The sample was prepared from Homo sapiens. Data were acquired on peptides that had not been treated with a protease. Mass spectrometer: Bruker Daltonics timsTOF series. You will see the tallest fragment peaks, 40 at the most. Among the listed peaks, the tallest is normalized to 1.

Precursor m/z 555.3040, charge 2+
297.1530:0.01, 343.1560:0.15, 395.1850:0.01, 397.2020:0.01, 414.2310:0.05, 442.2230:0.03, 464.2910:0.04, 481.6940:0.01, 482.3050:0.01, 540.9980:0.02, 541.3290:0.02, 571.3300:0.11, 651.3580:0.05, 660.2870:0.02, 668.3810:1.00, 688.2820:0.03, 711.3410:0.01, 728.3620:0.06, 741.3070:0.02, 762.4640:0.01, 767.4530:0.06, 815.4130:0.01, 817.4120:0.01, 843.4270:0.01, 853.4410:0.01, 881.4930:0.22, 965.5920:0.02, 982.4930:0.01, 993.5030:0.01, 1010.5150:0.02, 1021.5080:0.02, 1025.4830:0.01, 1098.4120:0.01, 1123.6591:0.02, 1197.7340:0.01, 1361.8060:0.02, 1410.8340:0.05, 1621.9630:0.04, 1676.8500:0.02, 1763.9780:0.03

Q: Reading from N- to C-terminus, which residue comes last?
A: W = tryptophan.

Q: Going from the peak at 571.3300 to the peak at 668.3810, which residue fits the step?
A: The two peaks differ by 97.0510; this matches proline (P), residue mass 97.0528.

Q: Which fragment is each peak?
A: {"668.3810": "y5", "881.4930": "y7", "343.1560": "b3", "571.3300": "y4", "767.4530": "y6", "414.2310": "a4", "651.3580": "y5-NH3", "464.2910": "int(PPLR)", "442.2230": "b4", "1010.5150": "y8", "993.5030": "y8-NH3"}

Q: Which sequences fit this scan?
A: VENVPPLRW (99%)

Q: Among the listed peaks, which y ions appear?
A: y4, y5, y6, y7 and y8.

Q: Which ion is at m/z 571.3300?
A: The m/z 571.3300 peak is y4, meaning the last 4 residues (PLRW), charge 1+.

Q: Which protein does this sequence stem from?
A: Tumor necrosis factor receptor superfamily member 1A (TNFRSF1A, P19438), residues 363 to 371.

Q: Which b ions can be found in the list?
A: b3 and b4.